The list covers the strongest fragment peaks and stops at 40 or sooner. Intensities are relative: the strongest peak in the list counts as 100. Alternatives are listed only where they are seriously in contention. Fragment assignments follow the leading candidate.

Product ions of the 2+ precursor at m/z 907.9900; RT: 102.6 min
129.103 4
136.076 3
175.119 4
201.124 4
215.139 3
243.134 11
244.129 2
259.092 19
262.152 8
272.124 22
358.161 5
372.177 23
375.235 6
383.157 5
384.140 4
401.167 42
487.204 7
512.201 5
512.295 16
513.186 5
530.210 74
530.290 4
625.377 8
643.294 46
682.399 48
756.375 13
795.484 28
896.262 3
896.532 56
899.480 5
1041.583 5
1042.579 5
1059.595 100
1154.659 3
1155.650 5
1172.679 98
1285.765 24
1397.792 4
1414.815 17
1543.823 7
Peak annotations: 136.076: imm. Y | 175.119: y(1) | 201.124: internal LS | 215.139: internal TL | 243.134: internal LE | 244.129: a(2) | 259.092: internal EE | 262.152: y(2) | 272.124: b(2) | 372.177: internal LEE | 375.235: y(3) | 383.157: b(3)-H2O | 401.167: b(3) | 512.201: b(4)-H2O | 512.295: y(4) | 530.210: b(4) | 625.377: y(5) | 643.294: b(5) | 682.399: y(6) | 756.375: b(6) | 795.484: y(7) | 896.532: y(8) | 899.480: p-NH3²⁺ | 1041.583: y(9)-H2O | 1042.579: y(9)-H2O+i | 1059.595: y(9) | 1154.659: y(10)-H2O | 1155.650: y(10)-NH3 | 1172.679: y(10) | 1285.765: y(11) | 1397.792: y(12)-NH3 | 1414.815: y(12)
First choice: [Carbamyl]-DLEEILYTLGLHLSR - 99%
PTMs: carbamylation on the N-terminus | Molecular formula: C81H131N21O26 | Share of listed intensity explained: 95% | Cleavages seen: 13 of 14 | From protein: Cell division cycle and apoptosis regulator protein 1 (CCAR1, Q8IX12) | Location: 944-958 | Observed mass: 1813.965 Da

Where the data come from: The sample was prepared from Homo sapiens. Sample conditions: strain: U2OS; treatment: untreated; time: 0 h; extract: His10-SUMO-2 conjugate purification (denaturing). Proteolysis was carried out with trypsin. Fragmentation = HCD.